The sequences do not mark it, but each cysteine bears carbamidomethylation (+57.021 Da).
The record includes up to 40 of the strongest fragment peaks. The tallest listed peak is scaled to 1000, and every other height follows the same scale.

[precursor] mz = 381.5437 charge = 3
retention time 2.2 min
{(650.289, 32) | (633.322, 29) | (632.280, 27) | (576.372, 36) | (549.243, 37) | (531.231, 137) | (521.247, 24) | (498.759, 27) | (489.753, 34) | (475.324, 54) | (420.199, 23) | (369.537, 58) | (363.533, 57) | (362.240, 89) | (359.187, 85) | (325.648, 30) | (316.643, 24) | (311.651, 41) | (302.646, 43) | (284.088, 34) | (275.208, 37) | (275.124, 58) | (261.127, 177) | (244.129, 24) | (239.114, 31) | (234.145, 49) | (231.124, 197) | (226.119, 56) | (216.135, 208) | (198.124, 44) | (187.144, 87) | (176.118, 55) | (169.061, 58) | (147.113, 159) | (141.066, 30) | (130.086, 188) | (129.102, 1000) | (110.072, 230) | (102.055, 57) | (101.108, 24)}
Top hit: EGDKHTLSKK
Posterior probability: 0.99
Molecular formula: C48H83N15O17
Error: +0.1 ppm
Intensity explained: 59%
Cleavages seen: 5 of 9
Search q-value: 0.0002
Species: Mus musculus
Fragment ions: 147.113 = y1 | 275.208 = y2 | 362.240 = y3 | 475.324 = y4 | 576.372 = y5 | 498.759 = b9++ | 129.102 = y1-H2O | 130.086 = y1-NH3 | 169.061 = b2-H2O | 284.088 = b3-H2O | 549.243 = b5-H2O | 275.124 = b5-H2O++ | 650.289 = b6-H2O | 325.648 = b6-H2O++ | 489.753 = b9-H2O++ | 102.055 = a1 | 101.108 = immonium K | 110.072 = immonium H

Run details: Sample origin: Mus musculus. Sample conditions: fraction: SAX fraction pH 11. Enzymatic digestion was performed using trypsin. These are HCD spectra.